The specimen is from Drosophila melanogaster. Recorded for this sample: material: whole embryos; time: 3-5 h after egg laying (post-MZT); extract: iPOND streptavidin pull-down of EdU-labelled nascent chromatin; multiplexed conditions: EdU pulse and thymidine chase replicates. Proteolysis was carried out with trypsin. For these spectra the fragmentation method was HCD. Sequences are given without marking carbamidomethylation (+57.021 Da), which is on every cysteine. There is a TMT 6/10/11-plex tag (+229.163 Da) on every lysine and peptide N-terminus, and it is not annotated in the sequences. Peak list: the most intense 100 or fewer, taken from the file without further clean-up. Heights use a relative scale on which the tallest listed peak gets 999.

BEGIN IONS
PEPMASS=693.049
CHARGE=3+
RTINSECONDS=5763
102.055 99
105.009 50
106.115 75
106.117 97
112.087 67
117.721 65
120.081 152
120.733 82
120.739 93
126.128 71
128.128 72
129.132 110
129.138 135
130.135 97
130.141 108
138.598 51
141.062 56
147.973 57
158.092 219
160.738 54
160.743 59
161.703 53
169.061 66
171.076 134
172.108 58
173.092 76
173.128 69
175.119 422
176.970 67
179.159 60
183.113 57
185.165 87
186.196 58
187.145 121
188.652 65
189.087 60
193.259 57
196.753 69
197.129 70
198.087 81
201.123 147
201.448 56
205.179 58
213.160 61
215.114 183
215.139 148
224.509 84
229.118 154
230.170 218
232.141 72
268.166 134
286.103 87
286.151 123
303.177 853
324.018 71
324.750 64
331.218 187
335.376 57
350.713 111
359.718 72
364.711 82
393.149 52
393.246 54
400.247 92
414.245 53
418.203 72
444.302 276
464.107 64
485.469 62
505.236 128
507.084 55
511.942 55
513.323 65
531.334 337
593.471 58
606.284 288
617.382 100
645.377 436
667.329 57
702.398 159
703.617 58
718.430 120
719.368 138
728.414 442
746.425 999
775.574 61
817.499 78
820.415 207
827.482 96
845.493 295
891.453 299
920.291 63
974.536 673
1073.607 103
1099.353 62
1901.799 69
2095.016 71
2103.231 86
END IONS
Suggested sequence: TLSNTVEVLATLTSDAGR (prob. 99%)
Mods: only the fixed ones; Formula: C85[13C]4H154N23[15N]O32; Monoisotopic mass: 2076.1266 Da; Bond coverage: 17 of 17; Measured neutral mass: 2076.125 Da; Order taken from the database: none
What each peak is:
102.06 imm E
112.09 imm R-NH3
126.13 reporter
128.13 reporter
129.13 reporter
129.14 reporter
130.14 reporter
130.14 reporter
158.09 y1-NH3+
171.08 internal TS-H2O
173.09 internal AT
173.13 internal LS-CO
175.12 y1+
183.11 internal LS-H2O
185.17 internal VL-CO
187.15 internal TL-CO
189.09 internal TS
197.13 internal TL-H2O
201.12 internal LS
213.16 internal VL
215.11 y2-NH3+
215.14 internal TL
229.12 internal VE
230.17 whole tag
232.14 y2+
286.15 y3-NH3+
303.18 y3+
331.22 b1+
418.20 y4+
444.30 b2+
505.24 y5+
513.32 b3-H2O+
531.33 b3+
606.28 y6+
617.38 a4+
645.38 b4+
718.43 a5+
719.37 y7+
728.41 b5-H2O+
746.43 b5+
817.50 a6+
820.42 y8+
827.48 b6-H2O+
845.49 b6+
891.45 y9+
974.54 b7+
1073.61 b8+